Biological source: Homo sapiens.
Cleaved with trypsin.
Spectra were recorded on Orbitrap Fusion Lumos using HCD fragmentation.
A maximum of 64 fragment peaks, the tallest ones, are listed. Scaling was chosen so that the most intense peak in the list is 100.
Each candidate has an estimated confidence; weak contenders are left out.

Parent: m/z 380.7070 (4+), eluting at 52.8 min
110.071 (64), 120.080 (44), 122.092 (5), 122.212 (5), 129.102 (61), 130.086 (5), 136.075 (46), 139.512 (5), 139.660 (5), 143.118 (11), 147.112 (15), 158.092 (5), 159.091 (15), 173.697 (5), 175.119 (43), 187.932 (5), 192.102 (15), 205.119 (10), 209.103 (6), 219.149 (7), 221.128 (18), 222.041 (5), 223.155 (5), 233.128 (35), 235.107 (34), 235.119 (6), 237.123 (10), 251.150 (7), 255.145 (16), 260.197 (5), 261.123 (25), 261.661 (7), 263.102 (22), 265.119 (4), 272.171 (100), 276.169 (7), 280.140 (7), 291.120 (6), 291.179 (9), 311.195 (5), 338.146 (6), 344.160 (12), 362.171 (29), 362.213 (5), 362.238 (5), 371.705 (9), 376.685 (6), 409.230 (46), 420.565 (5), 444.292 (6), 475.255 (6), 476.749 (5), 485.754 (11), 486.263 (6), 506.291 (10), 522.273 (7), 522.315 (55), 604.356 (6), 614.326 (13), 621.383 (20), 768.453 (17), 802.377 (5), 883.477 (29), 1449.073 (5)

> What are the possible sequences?
PYTFKDFVLHPR (confident)

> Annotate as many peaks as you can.
- 110.071: imm. H
- 120.080: imm. F
- 136.075: imm. Y
- 158.092: y1-NH3
- 175.119: y1
- 205.119: y3^2
- 223.155: int. LH-CO
- 233.128: a2
- 235.107: int. DF-CO
- 235.119: int. HP
- 237.123: int. YT-CO
- 251.150: int. LH
- 255.145: y2-NH3
- 261.123: b2
- 261.661: y4^2
- 263.102: int. DF
- 265.119: int. YT
- 272.171: y2
- 276.169: int. FK
- 311.195: y5^2
- 344.160: b3-H2O
- 362.171: b3
- 376.685: b6^2
- 409.230: y3
- 420.565: y10^3
- 475.255: int. DFVL
- 506.291: y8^2
- 522.315: y4
- 604.356: y5-NH3
- 621.383: y5
- 768.453: y6
- 883.477: y7